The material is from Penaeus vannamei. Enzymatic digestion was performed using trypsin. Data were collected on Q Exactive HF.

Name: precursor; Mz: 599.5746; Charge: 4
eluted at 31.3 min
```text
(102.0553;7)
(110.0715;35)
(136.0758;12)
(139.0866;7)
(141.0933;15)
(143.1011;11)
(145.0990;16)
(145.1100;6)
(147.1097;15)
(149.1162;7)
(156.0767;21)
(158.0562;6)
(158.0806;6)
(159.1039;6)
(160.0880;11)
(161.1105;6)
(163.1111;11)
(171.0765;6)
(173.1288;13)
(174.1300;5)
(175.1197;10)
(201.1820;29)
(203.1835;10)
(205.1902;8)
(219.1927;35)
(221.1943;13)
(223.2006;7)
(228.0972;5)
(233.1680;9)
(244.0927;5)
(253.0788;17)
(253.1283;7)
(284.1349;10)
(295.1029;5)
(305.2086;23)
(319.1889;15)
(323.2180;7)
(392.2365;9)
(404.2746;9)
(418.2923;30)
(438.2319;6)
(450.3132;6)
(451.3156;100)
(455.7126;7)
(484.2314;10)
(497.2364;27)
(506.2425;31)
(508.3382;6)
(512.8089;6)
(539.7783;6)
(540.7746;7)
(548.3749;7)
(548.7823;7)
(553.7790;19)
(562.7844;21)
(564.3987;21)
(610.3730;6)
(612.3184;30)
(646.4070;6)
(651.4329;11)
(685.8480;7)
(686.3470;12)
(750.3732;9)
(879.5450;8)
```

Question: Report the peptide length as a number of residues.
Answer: 16 amino acid residues.

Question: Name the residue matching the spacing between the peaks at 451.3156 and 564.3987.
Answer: For a gap of 113.0831, the match is leucine or isoleucine (L/I), with residue mass 113.0841.

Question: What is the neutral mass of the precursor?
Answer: Mass (neutral) 2394.269 Da, computed as (m/z − 1.00728) × 4.

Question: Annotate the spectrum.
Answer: immonium E = 102.06, immonium H = 110.07, y1 = 451.32, b5 2+ = 455.71, b6-H2O 2+ = 497.24, b6 2+ = 506.24, b7-H2O 2+ = 553.78, b7 2+ = 562.78, y2 = 564.40, b8 2+ = 612.32, y3 = 651.43, b9 2+ = 685.85, b3 = 686.35, b10 2+ = 750.37

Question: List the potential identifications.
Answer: {"[iTRAQ8plex]-HEDSHTIVFESGTSIK[iTRAQ8plex]": "very strong, 99%"}

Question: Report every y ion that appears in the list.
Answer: y1, y2 and y3.

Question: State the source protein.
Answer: Hemolymph clottable protein (A8DR94), residues 1474 to 1489; the same sequence is also encoded elsewhere (other genes: 1).